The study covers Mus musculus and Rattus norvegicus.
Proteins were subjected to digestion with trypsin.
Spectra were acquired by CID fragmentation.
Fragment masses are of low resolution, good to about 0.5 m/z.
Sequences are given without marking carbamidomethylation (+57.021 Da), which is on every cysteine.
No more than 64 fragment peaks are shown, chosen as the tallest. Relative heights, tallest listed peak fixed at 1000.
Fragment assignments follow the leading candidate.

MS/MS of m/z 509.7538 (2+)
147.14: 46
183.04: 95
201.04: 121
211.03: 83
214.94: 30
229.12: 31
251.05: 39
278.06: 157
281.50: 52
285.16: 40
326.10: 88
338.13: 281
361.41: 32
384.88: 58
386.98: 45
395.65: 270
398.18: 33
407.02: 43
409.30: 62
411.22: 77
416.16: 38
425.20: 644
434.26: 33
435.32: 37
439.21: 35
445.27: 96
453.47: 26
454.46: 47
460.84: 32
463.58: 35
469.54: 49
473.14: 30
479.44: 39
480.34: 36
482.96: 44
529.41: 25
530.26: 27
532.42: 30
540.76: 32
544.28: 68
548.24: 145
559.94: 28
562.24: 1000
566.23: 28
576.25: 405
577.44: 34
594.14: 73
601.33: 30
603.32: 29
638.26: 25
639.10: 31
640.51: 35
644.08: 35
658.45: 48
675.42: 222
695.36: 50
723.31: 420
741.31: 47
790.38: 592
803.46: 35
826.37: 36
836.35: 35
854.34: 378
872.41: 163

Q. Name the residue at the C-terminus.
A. Lysine (K)

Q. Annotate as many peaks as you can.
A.
- 147.14: y1 +K
- 278.06: y2 +M
- 425.20: y3 +F
- 562.24: y4 +H
- 675.42: y5 +L
- 338.13: y5++
- 790.38: y6 +D
- 395.65: y6++
- 445.27: y7++ +V
- 229.12: b2 +EV
- 741.31: b6
- 872.41: b7 +M
- 544.28: y4-H2O
- 211.03: b2-H2O
- 326.10: b3-H2O
- 439.21: b4-H2O
- 576.25: b5-H2O
- 723.31: b6-H2O
- 854.34: b7-H2O
- 201.04: a2
- 566.23: a5
- 577.44: b5-H2O iso1

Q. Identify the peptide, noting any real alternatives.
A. EVDLHFMK, 99%

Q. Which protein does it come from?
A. Sodium-driven chloride bicarbonate exchanger (Slc4a10, Q5DTL9, Mus musculus), residues 316 to 323; it is shared, with other genes numbering 1.

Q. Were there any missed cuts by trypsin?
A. No missed sites.

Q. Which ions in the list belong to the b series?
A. b2, b6 and b7.

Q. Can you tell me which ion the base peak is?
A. That's y4 at m/z 562.24, in other words the last 4 residues (HFMK), charge 1+.